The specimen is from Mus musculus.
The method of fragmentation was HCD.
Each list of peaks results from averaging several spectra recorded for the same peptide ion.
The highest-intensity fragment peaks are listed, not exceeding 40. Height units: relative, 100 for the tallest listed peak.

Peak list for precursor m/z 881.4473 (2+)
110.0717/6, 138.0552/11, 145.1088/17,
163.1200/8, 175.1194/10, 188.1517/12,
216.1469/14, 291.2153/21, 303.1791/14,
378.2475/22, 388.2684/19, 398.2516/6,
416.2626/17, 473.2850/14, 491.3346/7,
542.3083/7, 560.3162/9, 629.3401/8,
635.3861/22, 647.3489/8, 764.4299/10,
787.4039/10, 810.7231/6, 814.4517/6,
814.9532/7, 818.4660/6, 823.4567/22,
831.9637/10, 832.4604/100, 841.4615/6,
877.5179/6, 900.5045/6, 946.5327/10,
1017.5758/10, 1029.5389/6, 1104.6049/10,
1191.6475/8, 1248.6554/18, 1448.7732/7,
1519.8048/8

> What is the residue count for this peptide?
Length: 15 residues.

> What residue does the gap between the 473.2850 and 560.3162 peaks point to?
Gap: 87.0312 | Match: serine (S) | Residue mass: 87.0320

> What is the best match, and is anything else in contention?
[iTRAQ4plex]-ASLGSSAS[Phospho]LEGSLSK[iTRAQ4plex]
Estimated confidence: 99%

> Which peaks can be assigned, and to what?
y1 (291.2153); y2 (378.2475); y3 (491.3346); y5 (635.3861); y6 (764.4299); y7 (877.5179); b1 (216.1469); b2 (303.1791); b3 (416.2626); b4 (473.2850); b5 (560.3162); b6 (647.3489); y8-H3PO4 (946.5327); y9-H3PO4 (1017.5758); y10-H3PO4 (1104.6049); y12-H3PO4 (1248.6554); y14-H3PO4 (1448.7732); b3-H2O (398.2516); b5-H2O (542.3083); b6-H2O (629.3401); b8-H3PO4 (787.4039); b10-H3PO4 (1029.5389); a1 (188.1517); a3 (388.2684); precursor-H3PO4++ (832.4604); intact tag (145.1088)

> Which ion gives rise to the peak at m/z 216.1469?
At m/z 216.1469 the ion is b1, which denotes the first residue (A), charge 1+.

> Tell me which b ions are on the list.
b1, b2, b3, b4, b5 and b6.

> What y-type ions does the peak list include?
y1, y2, y3, y5, y6 and y7.